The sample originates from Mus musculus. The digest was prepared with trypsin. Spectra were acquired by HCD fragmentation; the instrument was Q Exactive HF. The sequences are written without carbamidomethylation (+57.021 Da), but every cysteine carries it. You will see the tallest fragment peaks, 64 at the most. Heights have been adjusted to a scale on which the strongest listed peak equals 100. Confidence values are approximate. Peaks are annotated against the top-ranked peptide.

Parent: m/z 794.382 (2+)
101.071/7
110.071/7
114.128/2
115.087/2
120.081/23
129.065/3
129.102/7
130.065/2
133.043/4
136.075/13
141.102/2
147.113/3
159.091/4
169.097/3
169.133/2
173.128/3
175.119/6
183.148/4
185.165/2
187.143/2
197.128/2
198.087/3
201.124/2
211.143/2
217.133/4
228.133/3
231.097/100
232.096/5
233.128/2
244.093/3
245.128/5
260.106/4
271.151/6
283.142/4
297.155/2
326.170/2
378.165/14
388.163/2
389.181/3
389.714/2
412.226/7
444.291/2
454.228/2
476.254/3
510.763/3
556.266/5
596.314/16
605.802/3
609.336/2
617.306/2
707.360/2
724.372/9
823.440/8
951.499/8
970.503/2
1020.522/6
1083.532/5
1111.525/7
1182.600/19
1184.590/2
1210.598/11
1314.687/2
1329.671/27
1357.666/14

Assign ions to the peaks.
231.097 = y(2) +PD, 378.165 = y(3) +F, 271.151 = b(3) +GGR, 596.314 = b(6) +PLD, 724.372 = b(7) +Q, 823.440 = b(8) +V, 412.226 = b(8)++, 951.499 = b(9) +Q, 476.254 = b(9)++, 1111.525 = b(10) +C, 556.266 = b(10)++, 1210.598 = b(11) +V, 605.802 = b(11)++, 1357.666 = b(12) +F, 1083.532 = a(10), 1182.600 = a(11), 1329.671 = a(12), 183.148 = internal PL-CO, 211.143 = internal PL, 217.133 = internal FP-CO, 228.133 = internal QV, 244.093 = internal DQ, 245.128 = internal FP, 260.106 = internal CV, 326.170 = internal PLD, 388.163 = internal VQC, 454.228 = internal PLDQ, 101.071 = Q immonium, 120.081 = F immonium, 133.043 = C(cam) immonium

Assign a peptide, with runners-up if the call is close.
GGRPLDQVQCVFPD
How sure: 99%